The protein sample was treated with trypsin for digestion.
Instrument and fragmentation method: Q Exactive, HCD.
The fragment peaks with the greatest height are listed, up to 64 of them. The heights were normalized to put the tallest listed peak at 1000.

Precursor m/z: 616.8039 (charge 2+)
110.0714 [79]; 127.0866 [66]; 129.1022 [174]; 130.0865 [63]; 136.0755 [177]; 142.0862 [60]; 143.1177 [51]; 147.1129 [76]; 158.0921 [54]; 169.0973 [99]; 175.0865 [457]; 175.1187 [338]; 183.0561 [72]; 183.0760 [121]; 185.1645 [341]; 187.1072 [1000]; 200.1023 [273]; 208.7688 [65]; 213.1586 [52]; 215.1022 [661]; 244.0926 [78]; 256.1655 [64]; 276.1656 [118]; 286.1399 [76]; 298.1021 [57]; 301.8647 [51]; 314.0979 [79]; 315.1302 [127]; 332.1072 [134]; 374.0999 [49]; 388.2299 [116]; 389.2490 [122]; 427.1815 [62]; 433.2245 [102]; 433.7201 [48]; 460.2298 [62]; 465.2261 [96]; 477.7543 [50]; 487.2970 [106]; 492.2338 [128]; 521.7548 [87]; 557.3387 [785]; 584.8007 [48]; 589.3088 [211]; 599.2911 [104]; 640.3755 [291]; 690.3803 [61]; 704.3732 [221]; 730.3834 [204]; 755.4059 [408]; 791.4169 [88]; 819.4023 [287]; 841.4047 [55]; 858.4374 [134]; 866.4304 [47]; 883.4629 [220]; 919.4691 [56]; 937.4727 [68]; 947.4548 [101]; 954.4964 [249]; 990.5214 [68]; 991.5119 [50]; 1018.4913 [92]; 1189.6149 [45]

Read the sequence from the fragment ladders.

The precursor is at m/z 616.8039, its charge is 2+, and its neutral mass is 1231.593 Da.

The y ladder begins at 19.018 (water plus a proton) and is read from the C-terminus:
y1 175.1187: +156.1009 = R
y2 276.1656: +101.0469 = T
y3 389.2490: +113.0834 = L/I
y5 557.3387: +168.0897 = a gap consistent with A + P
y6 704.3732: +147.0345 = M(+15.99)
y7 819.4023: +115.0291 = D
y8 947.4548: +128.0525 = Q
y9 1018.4913: +71.0365 = A
Delta (MH+ - last y): 214.11 = a gap consistent with D + V

b ladder (N-terminus first), start = proton (1.007):
b2 215.1022: +214.0949 = a gap consistent with D + V
b3 286.1399: +71.0377 = A

That gives [214.0949 Da]AQDM(+15.99)[168.0897 Da]LTR; these steps do not settle the rest. Any L could be I.

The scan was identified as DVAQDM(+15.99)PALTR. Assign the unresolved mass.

214.0949: DV, 214.095 by calculation
168.0897: PA, 168.090 by calculation
The whole peptide comes to 1231.587 Da, against 1231.593 measured.

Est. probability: 99%
Interpreted peaks:
mz,ion
187.1072,a2
557.3387,y5
215.1022,b2
755.4059,y7-64
175.1187,y1
640.3755,y6-64
819.4023,y7
954.4964,y9-64
704.3732,y6
883.4629,y8-64
315.1302,int(AQD)
389.2490,y3
276.1656,y2
947.4548,y8
465.2261,y8-18(2+)
1018.4913,y9
286.1399,b3
158.0921,y1-17
584.8007,precursor-64(2+)